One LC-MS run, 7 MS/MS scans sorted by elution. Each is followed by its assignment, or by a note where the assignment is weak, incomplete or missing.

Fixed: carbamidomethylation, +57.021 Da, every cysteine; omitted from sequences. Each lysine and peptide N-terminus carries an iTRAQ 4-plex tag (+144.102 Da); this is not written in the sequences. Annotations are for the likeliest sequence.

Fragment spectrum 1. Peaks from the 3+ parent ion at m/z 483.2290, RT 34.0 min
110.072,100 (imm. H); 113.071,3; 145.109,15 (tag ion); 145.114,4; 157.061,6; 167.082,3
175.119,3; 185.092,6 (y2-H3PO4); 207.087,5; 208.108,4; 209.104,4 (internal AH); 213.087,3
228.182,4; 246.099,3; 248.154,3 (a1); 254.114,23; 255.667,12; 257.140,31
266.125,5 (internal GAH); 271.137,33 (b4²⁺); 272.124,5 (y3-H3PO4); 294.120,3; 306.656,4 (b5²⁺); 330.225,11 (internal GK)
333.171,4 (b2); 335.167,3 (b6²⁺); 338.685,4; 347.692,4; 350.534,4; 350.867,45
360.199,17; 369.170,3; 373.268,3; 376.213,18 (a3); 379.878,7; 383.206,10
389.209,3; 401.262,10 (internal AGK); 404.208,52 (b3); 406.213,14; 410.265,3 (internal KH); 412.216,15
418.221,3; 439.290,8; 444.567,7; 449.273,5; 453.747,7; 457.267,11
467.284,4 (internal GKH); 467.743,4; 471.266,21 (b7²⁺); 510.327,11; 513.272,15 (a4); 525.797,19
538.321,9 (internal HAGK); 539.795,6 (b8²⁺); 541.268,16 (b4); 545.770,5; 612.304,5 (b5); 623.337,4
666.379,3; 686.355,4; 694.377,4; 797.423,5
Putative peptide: MGAHAGKHSS(+79.97)P
Conf.: 0.85
Close rivals: MGAHAGKHS(+79.97)SP (0.10)
Same sequence; the site is what is uncertain.
Modified residues: phosphorylation on S10
Protein's organism: Mus musculus

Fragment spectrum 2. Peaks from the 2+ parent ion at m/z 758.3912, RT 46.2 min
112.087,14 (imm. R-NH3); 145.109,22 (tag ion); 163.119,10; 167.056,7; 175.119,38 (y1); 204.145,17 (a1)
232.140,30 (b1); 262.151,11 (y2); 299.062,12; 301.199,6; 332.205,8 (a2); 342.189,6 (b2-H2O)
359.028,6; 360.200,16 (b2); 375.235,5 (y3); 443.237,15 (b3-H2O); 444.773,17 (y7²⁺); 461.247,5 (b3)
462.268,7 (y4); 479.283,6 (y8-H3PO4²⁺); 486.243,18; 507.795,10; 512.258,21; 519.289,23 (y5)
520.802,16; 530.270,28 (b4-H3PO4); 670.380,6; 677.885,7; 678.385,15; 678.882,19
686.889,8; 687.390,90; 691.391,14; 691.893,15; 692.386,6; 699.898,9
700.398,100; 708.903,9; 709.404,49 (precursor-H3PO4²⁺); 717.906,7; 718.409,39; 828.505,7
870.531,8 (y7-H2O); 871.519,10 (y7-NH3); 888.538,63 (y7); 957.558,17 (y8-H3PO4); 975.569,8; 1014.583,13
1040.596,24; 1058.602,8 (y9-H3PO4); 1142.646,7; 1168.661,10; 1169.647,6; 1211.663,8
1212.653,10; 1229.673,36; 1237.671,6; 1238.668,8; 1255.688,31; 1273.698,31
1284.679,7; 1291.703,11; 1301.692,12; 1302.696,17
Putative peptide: SQTS(+79.97)PKGSLSR
Conf.: 0.99
Modified residues: phosphorylation on S4
Protein's organism: Mus musculus

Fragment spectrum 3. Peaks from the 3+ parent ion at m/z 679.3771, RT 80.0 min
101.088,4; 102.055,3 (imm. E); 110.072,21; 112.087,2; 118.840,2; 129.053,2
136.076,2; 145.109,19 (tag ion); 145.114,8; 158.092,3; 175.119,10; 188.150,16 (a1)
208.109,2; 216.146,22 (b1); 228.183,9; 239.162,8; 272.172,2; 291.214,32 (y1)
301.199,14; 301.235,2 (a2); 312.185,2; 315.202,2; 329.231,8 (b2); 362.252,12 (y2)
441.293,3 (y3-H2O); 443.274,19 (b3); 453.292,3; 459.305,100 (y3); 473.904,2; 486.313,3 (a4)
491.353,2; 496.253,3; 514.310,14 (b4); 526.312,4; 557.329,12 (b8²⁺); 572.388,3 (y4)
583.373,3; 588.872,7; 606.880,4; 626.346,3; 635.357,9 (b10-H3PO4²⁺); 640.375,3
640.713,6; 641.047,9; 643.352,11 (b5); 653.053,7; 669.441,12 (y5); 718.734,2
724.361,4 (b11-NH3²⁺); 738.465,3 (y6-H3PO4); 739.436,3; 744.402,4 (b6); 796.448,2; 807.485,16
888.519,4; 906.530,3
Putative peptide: ALNAETPKSS(+79.97)PLPAK
Conf.: 0.90
Close rivals: ALNAETPKS(+79.97)SPLPAK (0.10)
Same sequence; the site is what is uncertain.
Modified residues: phosphorylation on S10
Protein's organism: Mus musculus

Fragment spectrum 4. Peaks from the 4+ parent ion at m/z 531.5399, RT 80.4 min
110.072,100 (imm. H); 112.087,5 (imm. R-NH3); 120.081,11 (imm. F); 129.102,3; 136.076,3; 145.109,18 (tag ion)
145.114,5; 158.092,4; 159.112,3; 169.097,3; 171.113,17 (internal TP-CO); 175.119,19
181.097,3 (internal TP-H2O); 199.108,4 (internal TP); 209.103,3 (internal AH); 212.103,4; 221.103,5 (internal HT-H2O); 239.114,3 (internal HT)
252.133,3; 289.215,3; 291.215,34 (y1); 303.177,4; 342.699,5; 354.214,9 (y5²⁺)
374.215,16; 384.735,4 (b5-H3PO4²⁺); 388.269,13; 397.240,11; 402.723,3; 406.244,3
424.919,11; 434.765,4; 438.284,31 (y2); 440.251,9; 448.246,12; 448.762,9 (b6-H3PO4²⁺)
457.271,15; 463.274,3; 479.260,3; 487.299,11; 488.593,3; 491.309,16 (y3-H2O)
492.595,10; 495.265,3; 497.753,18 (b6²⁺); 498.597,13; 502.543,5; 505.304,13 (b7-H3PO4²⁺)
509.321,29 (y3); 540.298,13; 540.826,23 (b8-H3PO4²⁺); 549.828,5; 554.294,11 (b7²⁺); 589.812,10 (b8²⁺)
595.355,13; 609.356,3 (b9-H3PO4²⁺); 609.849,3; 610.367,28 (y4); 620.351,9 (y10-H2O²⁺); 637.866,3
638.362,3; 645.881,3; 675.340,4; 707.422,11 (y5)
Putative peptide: RRLS(+79.97)EQLAHTPTAFK
Conf.: 0.99
Modified residues: phosphorylation on S4
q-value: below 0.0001
Protein's organism: Mus musculus

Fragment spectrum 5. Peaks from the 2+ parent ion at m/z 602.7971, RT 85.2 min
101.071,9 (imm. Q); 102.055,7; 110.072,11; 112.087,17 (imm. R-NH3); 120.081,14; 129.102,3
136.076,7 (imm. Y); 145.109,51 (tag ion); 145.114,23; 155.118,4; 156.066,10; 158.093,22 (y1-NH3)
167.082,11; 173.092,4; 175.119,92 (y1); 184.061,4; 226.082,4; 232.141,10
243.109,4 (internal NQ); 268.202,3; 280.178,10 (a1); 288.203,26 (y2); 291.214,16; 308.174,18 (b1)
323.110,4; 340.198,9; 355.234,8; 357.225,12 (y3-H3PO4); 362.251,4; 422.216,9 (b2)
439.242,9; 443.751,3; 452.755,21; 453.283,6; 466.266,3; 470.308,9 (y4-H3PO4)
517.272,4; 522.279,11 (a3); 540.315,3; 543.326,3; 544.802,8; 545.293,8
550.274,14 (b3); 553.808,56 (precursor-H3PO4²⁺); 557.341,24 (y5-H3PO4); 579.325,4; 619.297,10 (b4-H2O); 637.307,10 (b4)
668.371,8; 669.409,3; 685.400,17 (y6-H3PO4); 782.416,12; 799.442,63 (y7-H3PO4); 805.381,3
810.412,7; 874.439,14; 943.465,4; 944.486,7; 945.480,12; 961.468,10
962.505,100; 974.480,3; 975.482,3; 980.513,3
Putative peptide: YNQSIS(+79.97)LR
Conf.: 0.99
Modified residues: phosphorylation on S6
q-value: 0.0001
Protein's organism: Mus musculus

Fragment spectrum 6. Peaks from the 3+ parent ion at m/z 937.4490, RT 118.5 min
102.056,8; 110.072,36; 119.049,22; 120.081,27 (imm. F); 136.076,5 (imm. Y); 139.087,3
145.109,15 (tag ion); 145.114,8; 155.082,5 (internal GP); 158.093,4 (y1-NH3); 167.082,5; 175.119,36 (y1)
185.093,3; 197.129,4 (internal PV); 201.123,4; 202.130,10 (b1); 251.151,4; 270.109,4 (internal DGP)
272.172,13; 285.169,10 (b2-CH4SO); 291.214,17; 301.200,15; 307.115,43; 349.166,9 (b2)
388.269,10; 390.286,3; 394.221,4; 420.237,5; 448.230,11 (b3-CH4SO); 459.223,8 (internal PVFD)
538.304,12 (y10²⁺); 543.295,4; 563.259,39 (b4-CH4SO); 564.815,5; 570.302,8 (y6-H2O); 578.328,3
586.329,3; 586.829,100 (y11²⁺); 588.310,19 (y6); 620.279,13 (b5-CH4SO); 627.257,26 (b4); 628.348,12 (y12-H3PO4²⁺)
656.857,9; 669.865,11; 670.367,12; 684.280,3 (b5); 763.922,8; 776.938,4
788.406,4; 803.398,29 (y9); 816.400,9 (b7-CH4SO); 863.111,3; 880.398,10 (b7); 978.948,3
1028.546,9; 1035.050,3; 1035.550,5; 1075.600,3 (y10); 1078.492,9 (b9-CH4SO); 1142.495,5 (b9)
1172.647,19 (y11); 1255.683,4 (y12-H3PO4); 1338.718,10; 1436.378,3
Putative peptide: GM(+15.99)YDGPVFDLTTT(+79.97)PKGGTPAGSTR
Conf.: 0.95
Modified residues: oxidation on M2 and phosphorylation on T13
Protein's organism: Mus musculus

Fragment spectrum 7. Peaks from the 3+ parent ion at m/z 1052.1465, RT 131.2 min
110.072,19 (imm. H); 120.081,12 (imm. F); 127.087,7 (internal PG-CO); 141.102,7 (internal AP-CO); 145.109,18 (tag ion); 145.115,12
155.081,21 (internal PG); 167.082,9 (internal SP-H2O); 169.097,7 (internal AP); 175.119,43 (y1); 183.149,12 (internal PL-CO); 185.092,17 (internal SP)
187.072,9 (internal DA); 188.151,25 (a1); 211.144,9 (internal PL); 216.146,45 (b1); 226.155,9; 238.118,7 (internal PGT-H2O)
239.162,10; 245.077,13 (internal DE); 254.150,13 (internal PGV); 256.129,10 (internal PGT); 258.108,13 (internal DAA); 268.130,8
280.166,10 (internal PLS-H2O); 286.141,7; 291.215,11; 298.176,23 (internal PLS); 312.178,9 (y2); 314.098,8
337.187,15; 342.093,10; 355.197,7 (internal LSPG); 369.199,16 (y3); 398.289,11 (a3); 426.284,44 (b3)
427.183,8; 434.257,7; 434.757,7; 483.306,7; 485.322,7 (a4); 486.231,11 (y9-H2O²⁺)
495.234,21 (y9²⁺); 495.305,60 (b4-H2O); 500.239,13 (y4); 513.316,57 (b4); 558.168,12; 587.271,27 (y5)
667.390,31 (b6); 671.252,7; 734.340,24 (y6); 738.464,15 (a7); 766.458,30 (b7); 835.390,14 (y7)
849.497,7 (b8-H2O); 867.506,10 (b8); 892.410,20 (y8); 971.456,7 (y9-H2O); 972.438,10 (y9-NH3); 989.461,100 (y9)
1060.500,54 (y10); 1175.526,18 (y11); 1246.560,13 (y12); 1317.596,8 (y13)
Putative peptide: APLSPGVTTT(+79.97)LTDDEDAADAPGTFSMGHR
Conf.: 0.45
Close rivals: APLSPGVTT(+79.97)TLTDDEDAADAPGTFSMGHR (0.40); APLSPGVTTTLT(+79.97)DDEDAADAPGTFSMGHR (0.15)
Same sequence; the site is what is uncertain.
Protein's organism: Mus musculus

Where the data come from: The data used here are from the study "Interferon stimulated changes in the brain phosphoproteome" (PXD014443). Sample source (organism): Mus musculus. The study asks how type I interferon (IFN-α) changes protein phosphorylation in the brain. Primary mouse microglia and astrocytes were treated with IFN-α for 0, 5, 15 and 30 min, and cerebella of transgenic GIFN39 mice with brain-targeted IFN-α production were compared with wild-type mice. Conditions were multiplexed with isobaric labels, and peptides were split into phospho-enriched and non-phosphorylated populations with HILIC fractionation. Digestion was done with trypsin. Analysis was carried out on Q Exactive.